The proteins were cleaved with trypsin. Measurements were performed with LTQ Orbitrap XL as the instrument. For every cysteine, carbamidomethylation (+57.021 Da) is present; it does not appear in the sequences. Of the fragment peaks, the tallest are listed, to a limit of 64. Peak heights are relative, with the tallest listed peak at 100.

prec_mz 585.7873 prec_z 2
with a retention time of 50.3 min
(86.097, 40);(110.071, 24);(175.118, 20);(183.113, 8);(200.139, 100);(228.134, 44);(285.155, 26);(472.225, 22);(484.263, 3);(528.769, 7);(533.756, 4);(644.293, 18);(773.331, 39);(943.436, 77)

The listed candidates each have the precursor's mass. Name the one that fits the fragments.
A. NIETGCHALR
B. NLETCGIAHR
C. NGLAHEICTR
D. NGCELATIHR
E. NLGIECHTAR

The answer is NLGIECHTAR, option E. Ion types: b and y; matched: 5 for A, 5 for B, 3 for C, 2 for D and 9 for E.

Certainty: 99%
Ions assigned: 86.097 imm L/I; 110.071 imm H; 175.118 y1; 200.139 a2; 228.134 b2; 285.155 b3; 472.225 y8++; 484.263 y4; 528.769 y9++; 644.293 y5; 773.331 y6; 943.436 y8